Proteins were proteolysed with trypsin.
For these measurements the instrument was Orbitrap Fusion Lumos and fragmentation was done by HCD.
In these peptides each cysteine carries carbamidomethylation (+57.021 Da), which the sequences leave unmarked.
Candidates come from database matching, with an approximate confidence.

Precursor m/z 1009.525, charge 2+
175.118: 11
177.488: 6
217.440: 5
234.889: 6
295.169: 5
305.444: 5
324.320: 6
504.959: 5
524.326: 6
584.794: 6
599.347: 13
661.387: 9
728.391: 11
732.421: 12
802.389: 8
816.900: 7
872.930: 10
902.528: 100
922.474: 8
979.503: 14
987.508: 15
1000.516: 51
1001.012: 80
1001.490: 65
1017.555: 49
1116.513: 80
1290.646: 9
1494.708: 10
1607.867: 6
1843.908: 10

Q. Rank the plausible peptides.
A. LTLRDESADDGIAHHLVR
Match confidence: 0.99

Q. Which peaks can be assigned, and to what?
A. y1 (175.118) | y4 (524.326) | b5 (599.347) | y5 (661.387) | b6 (728.391) | y6 (732.421) | b16(2+) (872.930) | y8 (902.528) | b17(2+) (922.474) | parent-H2O(2+) (1000.516) | parent-NH3(2+) (1001.012) | b9 (1001.490) | y9 (1017.555) | b10 (1116.513) | y12 (1290.646) | b14 (1494.708) | b17 (1843.908)

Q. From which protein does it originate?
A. Probable M18 family aminopeptidase 2 (apeB, I7FLC6), residues 122 to 139.

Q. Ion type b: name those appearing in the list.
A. b5, b6, b9, b10, b14, b16 and b17.

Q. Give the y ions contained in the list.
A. y1, y4, y5, y6, y8, y9 and y12.